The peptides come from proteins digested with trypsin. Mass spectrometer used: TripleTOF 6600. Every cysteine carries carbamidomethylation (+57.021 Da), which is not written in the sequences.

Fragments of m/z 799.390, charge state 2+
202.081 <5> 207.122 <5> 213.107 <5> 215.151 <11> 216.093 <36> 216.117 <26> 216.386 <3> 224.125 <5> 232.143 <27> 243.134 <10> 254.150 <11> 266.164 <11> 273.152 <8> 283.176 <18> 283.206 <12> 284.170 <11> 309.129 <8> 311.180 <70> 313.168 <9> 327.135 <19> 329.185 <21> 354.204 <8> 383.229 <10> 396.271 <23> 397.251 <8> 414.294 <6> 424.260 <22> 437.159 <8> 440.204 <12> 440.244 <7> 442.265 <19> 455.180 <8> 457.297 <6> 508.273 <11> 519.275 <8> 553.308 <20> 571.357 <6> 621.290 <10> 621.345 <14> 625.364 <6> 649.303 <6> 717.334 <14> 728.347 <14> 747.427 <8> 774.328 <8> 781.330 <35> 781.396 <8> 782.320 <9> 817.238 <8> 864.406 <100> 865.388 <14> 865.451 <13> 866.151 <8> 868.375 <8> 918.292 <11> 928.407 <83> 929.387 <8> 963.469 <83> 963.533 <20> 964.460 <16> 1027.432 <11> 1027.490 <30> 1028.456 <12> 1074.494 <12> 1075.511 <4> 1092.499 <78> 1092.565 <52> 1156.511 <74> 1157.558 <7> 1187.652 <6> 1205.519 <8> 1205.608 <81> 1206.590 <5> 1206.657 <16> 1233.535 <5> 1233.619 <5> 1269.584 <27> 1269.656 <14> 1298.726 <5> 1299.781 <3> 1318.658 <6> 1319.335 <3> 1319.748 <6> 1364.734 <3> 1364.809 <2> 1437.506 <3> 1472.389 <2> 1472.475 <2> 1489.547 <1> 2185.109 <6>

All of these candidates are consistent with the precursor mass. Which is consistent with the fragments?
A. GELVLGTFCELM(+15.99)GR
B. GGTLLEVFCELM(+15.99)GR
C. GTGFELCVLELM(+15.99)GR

Choice B (GGTLLEVFCELM(+15.99)GR). Matched fragment ions of the b and y series: 4 for A, 10 for B and 4 for C.

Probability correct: 0.99
Annotated peaks: 232.143 -> y2 +GR; 621.290 -> y5 +ELM(+15.99); 781.330 -> y6 +C; 928.407 -> y7 +F; 1027.490 -> y8 +V; 1156.511 -> y9 +E; 1269.584 -> y10 +L; 216.093 -> b3 +GGT; 329.185 -> b4 +L; 442.265 -> b5 +L; 717.334 -> y6-CH4SO; 864.406 -> y7-CH4SO; 963.469 -> y8-CH4SO; 1092.499 -> y9-CH4SO; 1205.608 -> y10-CH4SO; 311.180 -> b4-H2O; 424.260 -> b5-H2O; 553.308 -> b6-H2O; 964.460 -> y8-CH4SO M+1